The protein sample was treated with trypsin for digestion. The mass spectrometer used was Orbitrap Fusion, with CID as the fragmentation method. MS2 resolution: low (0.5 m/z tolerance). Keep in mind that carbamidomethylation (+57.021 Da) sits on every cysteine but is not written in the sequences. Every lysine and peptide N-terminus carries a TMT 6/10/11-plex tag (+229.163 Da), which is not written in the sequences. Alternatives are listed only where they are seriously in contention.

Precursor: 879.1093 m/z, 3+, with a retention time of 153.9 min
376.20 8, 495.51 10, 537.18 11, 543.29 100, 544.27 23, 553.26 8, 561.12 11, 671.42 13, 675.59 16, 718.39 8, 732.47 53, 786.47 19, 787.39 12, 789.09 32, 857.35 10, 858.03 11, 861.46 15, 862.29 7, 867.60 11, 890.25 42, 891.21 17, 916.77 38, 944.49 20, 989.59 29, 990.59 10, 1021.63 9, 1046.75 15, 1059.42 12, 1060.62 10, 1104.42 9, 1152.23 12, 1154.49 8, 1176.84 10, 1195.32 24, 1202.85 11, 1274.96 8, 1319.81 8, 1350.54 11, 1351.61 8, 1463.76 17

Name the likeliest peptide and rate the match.
LAFAEEVMDDILDSADQPLTGR (confidence 99%)

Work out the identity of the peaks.
495.51: b7²⁺
543.29: y5
544.27: y5+i
561.12: b3 or b8²⁺
671.42: y6
732.47: b11²⁺
786.47: y7
787.39: y7+i
789.09: b12²⁺
857.35: y8
890.25: b14²⁺
916.77: b15-H2O²⁺
944.49: y9
989.59: b7
990.59: b7+i
1059.42: y10
1152.23: b19²⁺
1154.49: y11-H2O
1202.85: b20²⁺
1350.54: b10
1351.61: b10+i
1463.76: b11

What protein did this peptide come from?
DNA-directed RNA polymerase, mitochondrial (POLRMT, O00411), residues 861 to 882.